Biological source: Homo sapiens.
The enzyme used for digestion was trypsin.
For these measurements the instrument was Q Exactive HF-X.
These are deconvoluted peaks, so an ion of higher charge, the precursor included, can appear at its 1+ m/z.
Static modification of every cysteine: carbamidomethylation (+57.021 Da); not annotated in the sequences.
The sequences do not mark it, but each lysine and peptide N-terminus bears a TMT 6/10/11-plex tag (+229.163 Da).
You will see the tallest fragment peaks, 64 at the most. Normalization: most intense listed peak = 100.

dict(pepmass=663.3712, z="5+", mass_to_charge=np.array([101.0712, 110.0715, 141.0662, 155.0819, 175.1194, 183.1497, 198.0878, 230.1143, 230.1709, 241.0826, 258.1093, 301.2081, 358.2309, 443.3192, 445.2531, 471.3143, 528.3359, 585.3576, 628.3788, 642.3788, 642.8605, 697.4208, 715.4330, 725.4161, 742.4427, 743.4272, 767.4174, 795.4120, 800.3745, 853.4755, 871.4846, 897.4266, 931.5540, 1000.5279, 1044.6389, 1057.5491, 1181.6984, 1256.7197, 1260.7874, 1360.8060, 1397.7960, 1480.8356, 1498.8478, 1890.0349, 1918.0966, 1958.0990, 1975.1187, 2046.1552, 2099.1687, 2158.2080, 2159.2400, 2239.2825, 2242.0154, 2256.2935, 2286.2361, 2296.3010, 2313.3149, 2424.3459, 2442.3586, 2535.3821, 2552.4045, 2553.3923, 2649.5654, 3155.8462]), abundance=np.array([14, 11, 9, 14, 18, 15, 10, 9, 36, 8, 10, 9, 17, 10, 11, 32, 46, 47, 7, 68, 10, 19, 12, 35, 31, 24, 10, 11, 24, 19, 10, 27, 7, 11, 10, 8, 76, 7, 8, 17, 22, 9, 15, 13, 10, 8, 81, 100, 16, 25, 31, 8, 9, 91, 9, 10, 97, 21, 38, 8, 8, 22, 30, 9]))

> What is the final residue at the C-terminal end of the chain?
Arginine, symbol R.

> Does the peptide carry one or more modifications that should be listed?
Negative.

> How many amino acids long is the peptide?
The peptide has 26 residues.

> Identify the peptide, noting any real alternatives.
AGLGGGTQEGPLAGTYKDHLKEAQAR (prob. 99%)

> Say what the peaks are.
m/z 175.1194: y1
m/z 445.2531: y4
m/z 931.5540: y6
m/z 1044.6389: y7
m/z 1181.6984: y8
m/z 1918.0966: y12
m/z 1975.1187: y13
m/z 2046.1552: y14
m/z 2159.2400: y15
m/z 2256.2935: y16
m/z 2313.3149: y17
m/z 2442.3586: y18
m/z 301.2081: b1
m/z 358.2309: b2
m/z 471.3143: b3
m/z 528.3359: b4
m/z 585.3576: b5
m/z 642.3788: b6
m/z 743.4272: b7
m/z 871.4846: b8
m/z 1000.5279: b9
m/z 1057.5491: b10
m/z 1958.0990: y13-17
m/z 2239.2825: y16-17
m/z 2296.3010: y17-17
m/z 2424.3459: y18-18
m/z 2552.4045: y19-18
m/z 2553.3923: y19-17
m/z 725.4161: b7-18
m/z 853.4755: b8-18
m/z 443.3192: a3
m/z 715.4330: a7
m/z 155.0819: int GP
m/z 230.1143: int TQ
m/z 258.1093: int QE
m/z 101.0712: imm. Q
m/z 110.0715: imm. H
m/z 230.1709: tag ion

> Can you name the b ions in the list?
b1, b2, b3, b4, b5, b6, b7, b8, b9 and b10.